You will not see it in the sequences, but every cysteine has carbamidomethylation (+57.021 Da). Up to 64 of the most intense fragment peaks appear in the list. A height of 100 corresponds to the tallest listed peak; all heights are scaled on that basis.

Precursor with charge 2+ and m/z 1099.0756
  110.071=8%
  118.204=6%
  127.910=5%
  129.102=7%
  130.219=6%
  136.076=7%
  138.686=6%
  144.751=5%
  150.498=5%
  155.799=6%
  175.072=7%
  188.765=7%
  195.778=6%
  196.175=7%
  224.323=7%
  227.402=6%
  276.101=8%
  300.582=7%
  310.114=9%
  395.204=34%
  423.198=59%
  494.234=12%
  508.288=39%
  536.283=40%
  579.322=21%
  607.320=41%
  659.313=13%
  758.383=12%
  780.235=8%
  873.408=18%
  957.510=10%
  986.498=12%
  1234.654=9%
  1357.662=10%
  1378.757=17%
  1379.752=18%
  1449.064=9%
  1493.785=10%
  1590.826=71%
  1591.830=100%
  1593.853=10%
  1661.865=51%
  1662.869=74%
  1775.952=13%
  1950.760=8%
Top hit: LGDHIAPDNAANLMVYLLTR
Match probability: 0.90
Mods: none; Molecular formula: C97H157N27O29S; Theoretical neutral mass: 2196.1361 Da; Bonds covered: 5 of 19; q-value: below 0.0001; Neutral mass: 2196.137 Da
Identified fragments:
imm H 110.071
imm Y 136.076
GDH internal 310.114
a4 395.204
b4 423.198
b10-NH3++ 494.234
a5 508.288
b5 536.283
a6 579.322
b6 607.320
y12 1378.757
y12 isotope 1379.752
y13 1493.785
y14 1590.826
y14 isotope 1591.830
y15 1661.865
y15 isotope 1662.869

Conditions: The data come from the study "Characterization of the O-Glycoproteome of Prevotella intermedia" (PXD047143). Sample organism: Prevotella intermedia ATCC 25611 = DSM 20706. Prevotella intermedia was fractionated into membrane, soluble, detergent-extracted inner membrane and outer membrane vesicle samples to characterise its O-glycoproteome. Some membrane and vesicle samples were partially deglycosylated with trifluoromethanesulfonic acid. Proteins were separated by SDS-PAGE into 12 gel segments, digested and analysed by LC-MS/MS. Experimental condition: strain: ATCC 25611. The digest was prepared with trypsin. Data acquired on Orbitrap Fusion Lumos.